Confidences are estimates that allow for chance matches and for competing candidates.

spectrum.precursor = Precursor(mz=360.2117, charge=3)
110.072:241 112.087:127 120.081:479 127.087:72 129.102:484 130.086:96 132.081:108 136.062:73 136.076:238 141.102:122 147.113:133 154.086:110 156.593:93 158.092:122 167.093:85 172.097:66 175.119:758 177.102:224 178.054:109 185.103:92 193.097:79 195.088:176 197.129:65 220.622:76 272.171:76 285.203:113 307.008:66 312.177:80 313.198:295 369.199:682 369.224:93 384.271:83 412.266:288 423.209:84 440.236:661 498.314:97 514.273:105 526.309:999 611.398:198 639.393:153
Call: [Carbamidomethyl]-RVVNIAGHR (leaning, 65%)
Precursor neutral mass: 1077.613 Da
Interpreted peaks:
110.072 → Imm-H
112.087 → Imm-R-17
156.593 → y2(2+)
158.092 → y1-17
167.093 → int. GH-28
175.119 → y1
185.103 → y3(2+)
195.088 → int. GH
220.622 → y4(2+)
285.203 → a2
312.177 → y2
313.198 → b2
369.199 → y3
384.271 → a3
412.266 → b3
423.209 → y4-17
440.236 → y4
498.314 → a4
526.309 → b4
611.398 → a5
639.393 → b5

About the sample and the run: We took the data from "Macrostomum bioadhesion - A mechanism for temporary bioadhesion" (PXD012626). This sample is of Macrostomum lignano origin. Experimental condition: strain: DV1; material: adhesive footprints. The digestion used trypsin. Note that the data were acquired on Q Exactive with HCD fragmentation.